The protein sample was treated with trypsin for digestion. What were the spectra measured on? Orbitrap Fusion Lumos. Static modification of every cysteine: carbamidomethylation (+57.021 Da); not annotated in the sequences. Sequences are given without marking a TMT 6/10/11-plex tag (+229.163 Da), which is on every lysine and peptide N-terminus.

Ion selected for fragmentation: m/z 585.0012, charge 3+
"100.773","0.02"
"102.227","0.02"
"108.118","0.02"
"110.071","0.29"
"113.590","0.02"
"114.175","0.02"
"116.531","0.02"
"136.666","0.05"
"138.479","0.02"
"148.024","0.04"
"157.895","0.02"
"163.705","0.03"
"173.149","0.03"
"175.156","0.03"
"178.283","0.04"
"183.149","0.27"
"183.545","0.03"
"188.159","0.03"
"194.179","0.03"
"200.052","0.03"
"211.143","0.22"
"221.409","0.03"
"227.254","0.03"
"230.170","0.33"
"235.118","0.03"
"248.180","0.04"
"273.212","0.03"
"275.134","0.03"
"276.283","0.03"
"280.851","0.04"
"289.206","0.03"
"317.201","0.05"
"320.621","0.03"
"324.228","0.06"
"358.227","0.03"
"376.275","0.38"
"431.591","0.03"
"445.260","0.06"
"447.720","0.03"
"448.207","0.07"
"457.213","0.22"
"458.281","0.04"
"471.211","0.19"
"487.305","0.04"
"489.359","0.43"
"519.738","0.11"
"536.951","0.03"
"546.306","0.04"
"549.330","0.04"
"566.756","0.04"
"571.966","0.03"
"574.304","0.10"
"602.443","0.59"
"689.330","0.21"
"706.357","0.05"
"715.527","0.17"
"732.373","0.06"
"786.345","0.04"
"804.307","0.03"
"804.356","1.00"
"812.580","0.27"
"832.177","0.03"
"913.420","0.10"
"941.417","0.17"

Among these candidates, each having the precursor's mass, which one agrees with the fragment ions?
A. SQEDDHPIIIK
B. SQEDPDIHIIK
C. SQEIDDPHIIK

A.

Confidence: near certain
Interpreted peaks: 376.275 (y1), 489.359 (y2), 602.443 (y3), 715.527 (y4), 812.580 (y5), 317.201 (b1), 445.260 (b2), 574.304 (b3), 689.330 (b4), 804.356 (b5), 941.417 (b6), 471.211 (b6^2), 519.738 (b7^2), 786.345 (b5-18), 289.206 (a1), 546.306 (a3), 913.420 (a6), 183.149 (int PI-28), 211.143 (int PI), 235.118 (int HP), 324.228 (int PII), 110.071 (imm H), 230.170 (intact tag)